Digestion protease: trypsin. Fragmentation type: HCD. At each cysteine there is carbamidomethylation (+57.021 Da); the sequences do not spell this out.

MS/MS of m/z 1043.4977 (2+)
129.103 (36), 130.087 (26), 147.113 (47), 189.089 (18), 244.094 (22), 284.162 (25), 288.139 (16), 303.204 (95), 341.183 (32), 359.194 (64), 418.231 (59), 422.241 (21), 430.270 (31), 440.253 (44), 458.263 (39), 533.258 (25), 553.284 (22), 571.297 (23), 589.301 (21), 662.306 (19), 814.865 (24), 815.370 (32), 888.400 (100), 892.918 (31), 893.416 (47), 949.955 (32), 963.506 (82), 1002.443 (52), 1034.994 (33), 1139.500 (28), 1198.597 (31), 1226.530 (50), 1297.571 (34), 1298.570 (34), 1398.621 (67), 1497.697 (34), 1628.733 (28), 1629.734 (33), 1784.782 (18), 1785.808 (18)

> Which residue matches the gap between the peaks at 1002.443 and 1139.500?
The peaks are 137.057 apart, matching histidine (H) with residue mass 137.059.

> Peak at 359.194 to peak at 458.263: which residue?
For a gap of 99.069, the match is valine (V), with residue mass 99.068.

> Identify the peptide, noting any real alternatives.
- STIGVMVTASHNPEEDN[Deamidated]GVK [confident, 99%]

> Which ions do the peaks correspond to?
| m/z | ion |
|---|---|
| 147.11 | y1 |
| 303.20 | y3 |
| 418.23 | y4 |
| 533.26 | y5 |
| 662.31 | y6 |
| 888.40 | y8 |
| 1002.44 | y9 |
| 1139.50 | y10 |
| 1226.53 | y11 |
| 1297.57 | y12 |
| 1398.62 | y13 |
| 1497.70 | y14 |
| 1628.73 | y15 |
| 814.87 | y15^2 |
| 892.92 | y17^2 |
| 189.09 | b2 |
| 359.19 | b4 |
| 458.26 | b5 |
| 589.30 | b6 |
| 1198.60 | b12 |
| 129.10 | y1-H2O |
| 130.09 | y1-NH3 |
| 284.16 | b3-H2O |
| 341.18 | b4-H2O |
| 440.25 | b5-H2O |
| 571.30 | b6-H2O |
| 430.27 | a5 |
| 1034.99 | p-NH3^2 |
| 288.14 | int(GVM) |
| 815.37 | y15^2 M+1 |
| 893.42 | y17^2 M+1 |
| 1298.57 | y12 M+1 |
| 1629.73 | y15 M+1 |

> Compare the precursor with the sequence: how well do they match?
The error is +5.9 ppm relative to the theoretical m/z of 1043.4915.

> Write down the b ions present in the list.
b2, b4, b5, b6 and b12.

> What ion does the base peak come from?
The signal at m/z 888.400 corresponds to y8, namely the last 8 residues (PEEDNGVK), charge 1+.

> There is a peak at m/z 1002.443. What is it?
The ion y9 accounts for m/z 1002.443: the last 9 residues (NPEEDNGVK), charge 1+.